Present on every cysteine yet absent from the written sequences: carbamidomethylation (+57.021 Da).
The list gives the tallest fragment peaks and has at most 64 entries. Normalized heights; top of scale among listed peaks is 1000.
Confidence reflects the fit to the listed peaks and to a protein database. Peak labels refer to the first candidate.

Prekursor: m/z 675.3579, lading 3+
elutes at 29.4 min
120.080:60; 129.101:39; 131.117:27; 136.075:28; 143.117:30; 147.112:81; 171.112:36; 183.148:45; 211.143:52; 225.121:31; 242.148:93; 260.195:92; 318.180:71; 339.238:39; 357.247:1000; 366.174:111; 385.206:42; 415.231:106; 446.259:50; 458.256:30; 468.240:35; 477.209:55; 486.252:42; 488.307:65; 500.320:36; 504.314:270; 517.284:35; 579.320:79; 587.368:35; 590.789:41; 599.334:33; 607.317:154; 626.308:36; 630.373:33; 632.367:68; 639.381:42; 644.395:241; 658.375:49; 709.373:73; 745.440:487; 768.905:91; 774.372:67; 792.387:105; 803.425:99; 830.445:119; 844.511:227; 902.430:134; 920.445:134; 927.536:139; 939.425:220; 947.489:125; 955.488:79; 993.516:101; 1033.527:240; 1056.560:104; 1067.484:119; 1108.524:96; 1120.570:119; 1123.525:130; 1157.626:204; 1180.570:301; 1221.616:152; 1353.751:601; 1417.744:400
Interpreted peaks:
- y1-H2O, 129.10
- y1, 147.11
- b2-NH3, 225.12
- b2, 242.15
- y2, 260.20
- int VEH, 366.17
- int GVDL, 385.21
- y4, 488.31
- a5, 579.32
- y5, 587.37
- b10(2+), 590.79
- b5, 607.32
- y6, 644.40
- y13(2+), 709.37
- y7, 745.44
- b14(2+), 768.91
- b7, 803.43
- y8, 844.51
- y17-NH3(2+), 947.49
- b9, 1033.53
- y10, 1120.57
- y11-CH4SO, 1157.63
- b10, 1180.57
- y11, 1221.62
- y13-CH4SO, 1353.75
- y13, 1417.74
Proposed sequence: IQVEHPVTEM[+15.9949]VTGVDLIK
Probability correct: 0.99
Not ruled out: -
Error: -7.0 ppm
Explained intensity: 52%
Bond coverage: 12 of 17
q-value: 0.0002
Precursor neutral mass: 2023.052 Da

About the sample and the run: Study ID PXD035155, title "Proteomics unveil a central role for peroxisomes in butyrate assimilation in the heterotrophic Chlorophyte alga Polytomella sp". The biological material was derived from Polytomella sp. SAG 198.80. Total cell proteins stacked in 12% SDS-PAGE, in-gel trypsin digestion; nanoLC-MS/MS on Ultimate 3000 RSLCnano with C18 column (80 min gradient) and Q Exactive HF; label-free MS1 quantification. Experimental condition: strain: SAG 198.80; material: cells; medium: HAP medium with acetate (1 gC/L); time: exponential growth phase. The proteins underwent trypsin digestion. Measurements were performed with Q Exactive HF as the instrument.